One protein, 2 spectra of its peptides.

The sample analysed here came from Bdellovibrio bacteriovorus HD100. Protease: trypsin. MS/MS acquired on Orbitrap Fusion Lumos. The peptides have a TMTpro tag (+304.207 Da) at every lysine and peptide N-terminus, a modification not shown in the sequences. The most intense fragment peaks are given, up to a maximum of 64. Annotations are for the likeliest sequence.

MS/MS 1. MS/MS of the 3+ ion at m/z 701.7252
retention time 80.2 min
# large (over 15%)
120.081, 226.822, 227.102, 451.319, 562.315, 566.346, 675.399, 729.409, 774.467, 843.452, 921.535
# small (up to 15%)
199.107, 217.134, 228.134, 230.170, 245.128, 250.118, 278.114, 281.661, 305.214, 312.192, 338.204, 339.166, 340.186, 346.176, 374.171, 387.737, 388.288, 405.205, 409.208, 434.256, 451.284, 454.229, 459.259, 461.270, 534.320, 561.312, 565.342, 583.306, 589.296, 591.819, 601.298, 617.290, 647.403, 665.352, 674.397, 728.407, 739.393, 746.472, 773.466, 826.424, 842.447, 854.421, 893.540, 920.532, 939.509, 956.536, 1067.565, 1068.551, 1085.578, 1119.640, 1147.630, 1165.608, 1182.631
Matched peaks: 451.319 is y1, 566.346 is y2, 729.409 is y3, 843.452 is y4, 956.536 is y5, 1085.578 is y6, 1182.631 is y7, 591.819 is y7++, 665.352 is y8++, 434.256 is b1, 562.315 is b2, 675.399 is b3, 774.467 is b4, 921.535 is b5, 1147.630 is b7, 826.424 is y4-NH3, 939.509 is y5-NH3, 1067.565 is y6-H2O, 1068.551 is y6-NH3, 1165.608 is y7-NH3, 583.306 is y7-NH3++, 534.320 is a2, 647.403 is a3, 746.472 is a4, 893.540 is a5, 1119.640 is a7, 199.107 is internal PE-CO, 217.134 is internal FP-CO, 227.102 is internal PE, 228.134 is internal IN, 245.128 is internal FP, 250.118 is internal NY-CO, 278.114 is internal NY, 340.186 is internal PEI, 374.171 is internal FPE, 454.229 is internal PEIN, 617.290 is internal PEINY, 120.081 is imm(F), 305.214 is intact tag
Best match: EQIVFPEINYDK (confident)

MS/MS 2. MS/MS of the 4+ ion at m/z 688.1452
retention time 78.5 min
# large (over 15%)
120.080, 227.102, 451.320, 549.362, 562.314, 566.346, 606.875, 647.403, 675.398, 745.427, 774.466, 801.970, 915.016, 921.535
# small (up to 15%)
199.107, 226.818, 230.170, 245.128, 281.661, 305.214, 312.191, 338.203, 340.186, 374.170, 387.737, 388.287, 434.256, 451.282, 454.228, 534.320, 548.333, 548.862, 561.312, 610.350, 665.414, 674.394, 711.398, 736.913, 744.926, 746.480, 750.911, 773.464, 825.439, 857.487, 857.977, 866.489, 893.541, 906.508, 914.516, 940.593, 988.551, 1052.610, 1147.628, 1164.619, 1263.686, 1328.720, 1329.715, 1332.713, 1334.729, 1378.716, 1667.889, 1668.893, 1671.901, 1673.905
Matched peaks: 451.320 is y1, 566.346 is y2, 665.414 is y3, 549.362 is y4++, 606.875 is y5++, 745.427 is y7++, 801.970 is y8++, 866.489 is y9++, 915.016 is y10++, 610.350 is y10+++, 988.551 is y11++, 434.256 is b1, 562.314 is b2, 675.398 is b3, 774.466 is b4, 921.535 is b5, 1147.628 is b7, 548.333 is y2-H2O, 736.913 is y7-NH3++, 857.487 is y9-H2O++, 857.977 is y9-NH3++, 906.508 is y10-NH3++, 534.320 is a2, 647.403 is a3, 893.541 is a5, 199.107 is internal PE-CO, 227.102 is internal PE, 245.128 is internal FP, 340.186 is internal PEI, 374.170 is internal FPE, 454.228 is internal PEIN, 711.398 is internal YDK, 825.439 is internal NYDK, 120.080 is imm(F), 305.214 is intact tag
Best match: EQIVFPEINYDKVDK (confident)

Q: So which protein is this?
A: Large ribosomal subunit protein uL5 (rplE, Q6MJ25).

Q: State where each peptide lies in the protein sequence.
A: EQIVFPEINYDK (134-145), EQIVFPEINYDKVDK (134-148).

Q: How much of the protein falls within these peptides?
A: The protein has 179 residues and they cover 15 of them (8%).